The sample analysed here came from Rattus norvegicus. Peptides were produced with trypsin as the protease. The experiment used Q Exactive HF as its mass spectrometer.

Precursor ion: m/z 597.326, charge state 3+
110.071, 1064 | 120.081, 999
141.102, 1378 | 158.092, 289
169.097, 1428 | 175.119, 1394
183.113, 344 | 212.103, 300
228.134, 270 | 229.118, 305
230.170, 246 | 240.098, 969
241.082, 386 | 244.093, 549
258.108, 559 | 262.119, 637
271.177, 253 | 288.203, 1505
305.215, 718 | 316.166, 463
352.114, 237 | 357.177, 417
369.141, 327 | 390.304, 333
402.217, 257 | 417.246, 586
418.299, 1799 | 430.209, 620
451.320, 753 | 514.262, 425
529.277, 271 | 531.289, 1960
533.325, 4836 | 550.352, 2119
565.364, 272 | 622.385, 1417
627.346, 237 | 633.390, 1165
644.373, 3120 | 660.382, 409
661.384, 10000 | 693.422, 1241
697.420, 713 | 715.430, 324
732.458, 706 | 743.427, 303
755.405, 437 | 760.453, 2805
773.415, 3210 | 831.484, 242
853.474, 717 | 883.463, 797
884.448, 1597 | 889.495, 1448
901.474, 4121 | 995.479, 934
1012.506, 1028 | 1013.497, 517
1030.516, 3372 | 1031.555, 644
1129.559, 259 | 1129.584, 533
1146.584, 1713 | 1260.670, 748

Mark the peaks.
175.119 y1, 288.203 y2, 417.246 y3, 531.289 y4, 644.373 y5, 773.415 y6, 901.474 y7, 1030.516 y8, 1129.584 y9, 418.299 b1, 533.325 b2, 661.384 b3, 760.453 b4, 889.495 b5, 158.092 y1-NH3, 271.177 y2-NH3, 514.262 y4-NH3, 627.346 y5-NH3, 755.405 y6-H2O, 883.463 y7-H2O, 884.448 y7-NH3, 1012.506 y8-H2O, 1013.497 y8-NH3, 743.427 b4-NH3, 390.304 a1, 633.390 a3, 732.458 a4, 228.134 internal-QV, 229.118 internal-VE, 240.098 internal-EQ-H2O, 244.093 internal-DQ, 258.108 internal-EQ, 357.177 internal-QVE, 305.215 whole tag

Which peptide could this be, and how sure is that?
* (tmtpro)-LDQVEQELNELR (almost certain, 99%)

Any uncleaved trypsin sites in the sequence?
Zero missed sites.